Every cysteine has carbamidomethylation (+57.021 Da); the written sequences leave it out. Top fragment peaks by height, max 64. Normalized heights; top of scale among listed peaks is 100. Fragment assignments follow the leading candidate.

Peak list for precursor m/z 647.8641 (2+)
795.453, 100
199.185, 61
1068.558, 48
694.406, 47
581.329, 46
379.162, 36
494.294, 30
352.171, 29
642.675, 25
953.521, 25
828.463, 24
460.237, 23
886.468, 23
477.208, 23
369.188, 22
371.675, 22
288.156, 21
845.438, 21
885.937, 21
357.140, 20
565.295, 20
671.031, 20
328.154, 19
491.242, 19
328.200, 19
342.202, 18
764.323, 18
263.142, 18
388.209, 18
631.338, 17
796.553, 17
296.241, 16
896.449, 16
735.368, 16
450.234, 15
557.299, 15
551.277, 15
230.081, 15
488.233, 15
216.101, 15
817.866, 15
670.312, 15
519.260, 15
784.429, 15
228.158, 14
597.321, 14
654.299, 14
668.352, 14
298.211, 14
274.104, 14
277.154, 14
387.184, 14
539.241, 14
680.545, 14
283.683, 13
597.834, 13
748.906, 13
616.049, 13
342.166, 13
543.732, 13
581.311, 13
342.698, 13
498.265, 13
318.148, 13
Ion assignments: y2-NH3+ (277.154) | int STV (288.156) | b3+ (342.202) | int LDGT (387.184) | y4+ (494.294) | y5+ (581.329) | y6+ (694.406) | y7+ (795.453) | y9+ (953.521) | y10+ (1068.558)
Possible peptides:
  LLDGTTLSTVFK - confident, 99%
Modified residues: none | Elemental formula: C59H99N13O19 | Theoretical neutral mass: 1293.7180 Da | Explained intensity: 27% | Observed mass: 1293.714 Da

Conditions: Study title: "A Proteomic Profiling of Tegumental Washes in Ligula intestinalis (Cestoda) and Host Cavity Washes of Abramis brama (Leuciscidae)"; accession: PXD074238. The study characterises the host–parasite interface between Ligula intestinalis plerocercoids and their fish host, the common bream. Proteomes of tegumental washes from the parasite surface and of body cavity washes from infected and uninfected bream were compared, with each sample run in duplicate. The sample: extract: PBS wash with protease inhibitors. The proteins underwent trypsin digestion. The instrument was timsTOF Pro.